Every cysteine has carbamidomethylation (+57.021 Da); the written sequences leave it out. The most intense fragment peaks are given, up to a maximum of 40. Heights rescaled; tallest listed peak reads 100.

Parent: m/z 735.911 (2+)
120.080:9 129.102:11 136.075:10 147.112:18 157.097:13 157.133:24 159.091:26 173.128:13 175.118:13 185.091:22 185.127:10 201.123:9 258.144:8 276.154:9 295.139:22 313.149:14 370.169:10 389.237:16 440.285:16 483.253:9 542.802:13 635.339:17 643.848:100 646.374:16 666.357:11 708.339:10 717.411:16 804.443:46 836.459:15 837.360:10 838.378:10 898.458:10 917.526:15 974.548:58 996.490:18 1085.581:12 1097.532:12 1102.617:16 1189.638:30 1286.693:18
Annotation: 147.11 [y1 +K], 276.15 [y2 +E], 389.24 [y3 +L], 646.37 [y6 +SAV], 717.41 [y7 +A], 804.44 [y8 +S], 917.53 [y9 +L], 974.55 [y10 +G], 1189.64 [y12 +SQ], 1286.69 [y13 +P], 643.85 [y13^2+], 185.13 [b2 +AL], 129.10 [y1-18], 258.14 [y2-18], 1085.58 [y11-17], 542.80 [y11-18^2+], 635.34 [y13-17^2+], 157.13 [a2], 157.10 [internal PS-28], 173.13 [internal LS-28], 185.09 [internal PS], 201.12 [internal LS], 295.14 [internal PSQ-18], 313.15 [internal PSQ], 370.17 [internal PSQG], 483.25 [internal PSQGL]
Potential peptides:
1. ALPSQGLSASAVLEK | 0.99
PTMs: none
Chemical formula: C64H111N17O22
Theoretical neutral mass: 1469.8090 Da
Share of listed intensity explained: 75%
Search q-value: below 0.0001
Source protein: Sphingosine-1-phosphate lyase 1 (SGPL1, A0A8C0N4F0)
Position in protein: 115-129
Taxon: Canis lupus
Measured neutral mass: 1469.807 Da
Residues the ladder does not order: A1-L2, S4-Q5, S10-V12

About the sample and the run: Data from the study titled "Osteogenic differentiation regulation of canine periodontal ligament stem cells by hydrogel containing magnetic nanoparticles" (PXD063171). Source species: Canis lupus lupus. Experimental condition: material: periodontal ligament stem cells. Peptides were produced with trypsin as the protease. Tandem mass spectra were obtained on Q Exactive.